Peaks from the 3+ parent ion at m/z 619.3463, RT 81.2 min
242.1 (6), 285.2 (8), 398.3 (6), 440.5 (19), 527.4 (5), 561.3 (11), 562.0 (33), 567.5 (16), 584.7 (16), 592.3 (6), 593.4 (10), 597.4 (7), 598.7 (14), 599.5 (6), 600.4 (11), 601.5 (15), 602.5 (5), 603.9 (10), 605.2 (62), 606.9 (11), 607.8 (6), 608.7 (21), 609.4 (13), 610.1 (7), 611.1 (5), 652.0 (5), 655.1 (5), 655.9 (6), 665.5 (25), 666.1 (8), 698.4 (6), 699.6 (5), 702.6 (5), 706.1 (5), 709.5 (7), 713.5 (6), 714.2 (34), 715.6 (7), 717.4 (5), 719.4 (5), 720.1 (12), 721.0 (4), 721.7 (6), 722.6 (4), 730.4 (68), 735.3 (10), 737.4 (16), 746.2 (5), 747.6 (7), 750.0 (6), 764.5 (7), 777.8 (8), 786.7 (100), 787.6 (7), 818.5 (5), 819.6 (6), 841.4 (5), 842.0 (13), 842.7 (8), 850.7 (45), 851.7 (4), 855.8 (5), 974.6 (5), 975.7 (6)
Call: [Carbamyl]-IQLELNQVKSEIDRK 0.85
Calculated monoisotopic mass: 1855.0163 Da | Explained intensity: 33% | Bond coverage: 8 of 14
Fragment matches: 974.6 is y8 | 608.7 is y10^2+ +NQ | 665.5 is y11^2+ +L | 786.7 is y13^2+ +LE | 850.7 is y14^2+ +Q | 567.5 is y14^3+ | 285.2 is b2 +[Carbamyl]-IQ | 398.3 is b3 +L | 527.4 is b4 +E | 598.7 is b10^2+ | 720.1 is b12^2+ +EI | 737.4 is b6-NH3

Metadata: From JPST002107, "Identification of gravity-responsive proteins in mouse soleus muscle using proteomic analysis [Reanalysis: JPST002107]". This sample is of Mus musculus origin. Proteomic study of mouse soleus muscle under altered gravity (spaceflight, hypergravity and hindlimb unloading) to find gravity-responsive proteins linked to muscle and bone loss. Muscles from male C57BL/6J mice were analysed against matched controls, and soluble and insoluble protein fractions appear to have been measured separately. The sample: strain: C57BL/6J; material: soleus muscle; treatment: hypergravity. Digest: trypsin. Acquired on LTQ Orbitrap Elite. Fragment masses are of low resolution, good to about 0.5 m/z.